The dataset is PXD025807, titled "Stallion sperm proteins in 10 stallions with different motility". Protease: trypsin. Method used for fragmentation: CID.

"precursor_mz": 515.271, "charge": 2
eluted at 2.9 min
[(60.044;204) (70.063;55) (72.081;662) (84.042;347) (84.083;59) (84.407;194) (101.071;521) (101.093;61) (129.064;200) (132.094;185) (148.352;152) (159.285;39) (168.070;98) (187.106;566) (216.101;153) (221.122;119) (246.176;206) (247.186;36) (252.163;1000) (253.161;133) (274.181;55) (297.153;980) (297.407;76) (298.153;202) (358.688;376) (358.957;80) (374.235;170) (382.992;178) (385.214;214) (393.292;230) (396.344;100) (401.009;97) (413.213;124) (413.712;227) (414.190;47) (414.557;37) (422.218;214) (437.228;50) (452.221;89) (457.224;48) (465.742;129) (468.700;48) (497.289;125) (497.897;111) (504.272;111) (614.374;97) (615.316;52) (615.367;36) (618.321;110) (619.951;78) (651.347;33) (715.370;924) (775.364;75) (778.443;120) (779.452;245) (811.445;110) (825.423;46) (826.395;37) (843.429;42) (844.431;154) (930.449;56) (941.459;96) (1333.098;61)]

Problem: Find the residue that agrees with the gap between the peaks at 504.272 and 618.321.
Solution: The spacing comes out at 114.049. That corresponds to asparagine (N), residue mass 114.043.

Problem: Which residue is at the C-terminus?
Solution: R, that is, arginine.

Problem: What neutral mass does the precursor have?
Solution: The calculation (m/z − 1.00728) × 2 returns 1028.527 Da.

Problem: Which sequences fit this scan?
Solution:
1. VSQPNTEVR [firm, 99%]

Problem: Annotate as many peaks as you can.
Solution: 60.044 -> immonium S, 70.063 -> immonium P, 72.081 -> immonium V, 101.071 -> immonium Q, 187.106 -> b2, 297.153 -> b3-H2O, 385.214 -> y3-H2O, 413.213 -> y7-H2O^2+, 413.712 -> y7-NH3^2+, 422.218 -> y7^2+, 457.224 -> y8-NH3^2+, 465.742 -> y8^2+, 504.272 -> y4, 618.321 -> y5, 715.370 -> y6, 825.423 -> y7-H2O, 826.395 -> y7-NH3, 843.429 -> y7, 930.449 -> y8

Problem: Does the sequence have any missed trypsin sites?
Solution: No missed sites.

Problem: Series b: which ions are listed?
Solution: b2.

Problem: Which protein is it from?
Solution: Golgi associated RAB2B interactor family member 3 (GARIN3, A0A9L0SY79), residues 454 to 462.